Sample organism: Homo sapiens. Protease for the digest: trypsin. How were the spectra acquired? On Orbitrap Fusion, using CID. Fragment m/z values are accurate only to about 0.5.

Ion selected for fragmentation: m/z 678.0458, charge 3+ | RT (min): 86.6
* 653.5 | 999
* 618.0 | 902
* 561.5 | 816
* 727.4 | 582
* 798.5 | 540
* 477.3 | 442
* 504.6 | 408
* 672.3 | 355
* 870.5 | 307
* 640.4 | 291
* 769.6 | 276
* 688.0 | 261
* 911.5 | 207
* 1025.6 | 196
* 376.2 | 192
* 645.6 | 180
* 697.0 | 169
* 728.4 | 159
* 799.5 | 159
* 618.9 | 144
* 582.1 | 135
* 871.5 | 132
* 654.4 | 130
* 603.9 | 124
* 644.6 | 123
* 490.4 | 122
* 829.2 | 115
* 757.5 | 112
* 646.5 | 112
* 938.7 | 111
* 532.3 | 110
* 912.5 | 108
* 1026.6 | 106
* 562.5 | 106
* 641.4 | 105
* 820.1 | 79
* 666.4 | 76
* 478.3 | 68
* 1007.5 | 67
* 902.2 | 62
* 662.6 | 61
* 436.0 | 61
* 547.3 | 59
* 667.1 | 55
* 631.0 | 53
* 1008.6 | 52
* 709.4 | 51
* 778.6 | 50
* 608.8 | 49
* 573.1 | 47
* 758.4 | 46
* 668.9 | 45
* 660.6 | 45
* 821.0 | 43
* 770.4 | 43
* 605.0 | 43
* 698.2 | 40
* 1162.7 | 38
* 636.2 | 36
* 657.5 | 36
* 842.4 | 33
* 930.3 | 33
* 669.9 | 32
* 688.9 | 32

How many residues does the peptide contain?
Peptide length = 14 residues.

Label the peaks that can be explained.
y1 376.2
y2 477.3
y3 640.4
y4 727.4
y5 798.5
y6 911.5
y7 1025.6
y8 1162.7
y8^2 582.1
b3 532.3
b5 757.5
b6 870.5
b7 1007.5
b7^2 504.6
b8^2 561.5
b9^2 618.0
b10^2 653.5
b11^2 697.0
b12^2 778.6
y4-H2O 709.4
b9-H2O^2 608.8
b11-H2O^2 688.0
b12-H2O^2 769.6
b13^2 or y13-H2O^2 829.2
precursor-H2O^3 672.3
y2 13C 478.3
y3 13C 641.4
y4 13C 728.4
b5 13C 758.4
y5 13C 799.5
b6 13C 871.5
y6 13C 912.5
y7 13C 1026.6

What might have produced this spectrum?
[+229.1629]-QSSPQLHNLASYTK[+229.1629]
P(correct): 99%

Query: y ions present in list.
y1, y2, y3, y4, y5, y6, y7 and y8.

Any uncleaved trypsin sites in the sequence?
No.

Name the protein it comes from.
Dynamin-binding protein (DNMBP, Q6XZF7), residues 494 to 507.

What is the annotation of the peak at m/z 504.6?
The peak at m/z 504.6 is assigned to b7^2, which represents the first 7 residues (QSSPQLH), charge 2+.